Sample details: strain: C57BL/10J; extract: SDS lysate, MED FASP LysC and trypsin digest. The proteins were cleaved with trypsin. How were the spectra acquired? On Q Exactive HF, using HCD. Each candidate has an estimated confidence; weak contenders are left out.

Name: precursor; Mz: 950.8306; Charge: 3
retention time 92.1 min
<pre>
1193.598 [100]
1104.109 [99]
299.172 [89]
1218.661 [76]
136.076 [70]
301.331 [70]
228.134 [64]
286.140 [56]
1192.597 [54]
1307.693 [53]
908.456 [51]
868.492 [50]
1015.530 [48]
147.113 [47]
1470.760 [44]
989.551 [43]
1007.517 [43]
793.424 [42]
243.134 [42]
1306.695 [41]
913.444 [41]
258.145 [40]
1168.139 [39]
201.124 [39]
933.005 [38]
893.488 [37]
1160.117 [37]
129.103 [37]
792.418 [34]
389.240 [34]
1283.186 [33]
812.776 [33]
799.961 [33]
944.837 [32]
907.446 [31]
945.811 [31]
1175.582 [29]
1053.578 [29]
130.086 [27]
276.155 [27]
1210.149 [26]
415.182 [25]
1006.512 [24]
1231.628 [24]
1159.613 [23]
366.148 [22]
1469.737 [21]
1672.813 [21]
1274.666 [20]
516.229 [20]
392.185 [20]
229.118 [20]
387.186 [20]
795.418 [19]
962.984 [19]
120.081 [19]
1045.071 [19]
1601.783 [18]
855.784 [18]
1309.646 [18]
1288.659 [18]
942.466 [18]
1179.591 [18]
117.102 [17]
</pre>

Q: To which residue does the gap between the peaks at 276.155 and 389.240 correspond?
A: Delta = 113.085; match: leucine or isoleucine (L/I) (residue mass 113.084).

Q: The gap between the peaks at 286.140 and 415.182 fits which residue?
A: Between the peaks lies a gap of 129.042, matching glutamate (E), for which the residue mass is 129.043.

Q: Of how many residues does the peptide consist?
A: Its length is 25 residues.

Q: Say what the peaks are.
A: 129.103 y1-H2O | 130.086 y1-NH3 | 147.113 y1 | 258.145 a3 | 276.155 y2 | 286.140 b3 | 387.186 a4 | 389.240 y3 | 415.182 b4 | 516.229 b5 | 799.961 y14^2 | 855.784 y22^3 | 868.492 y15^2 | 893.488 y23^3 | 933.005 y16^2 | 944.837 prec-H2O^3 | 989.551 y17^2 | 1045.071 y18-NH3^2 | 1053.578 y18^2 | 1104.109 y19^2 | 1159.613 y20-NH3^2 | 1160.117 y20-NH3^2 13C | 1168.139 y20^2 | 1210.149 y21-NH3^2 | 1218.661 y21^2 | 1231.628 b22^2 | 1274.666 y22-NH3^2 | 1283.186 y22^2

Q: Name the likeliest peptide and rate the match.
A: GDLETQTQLEHARIGELEQSLLLEK
Est. probability: 99%
Could also be: none found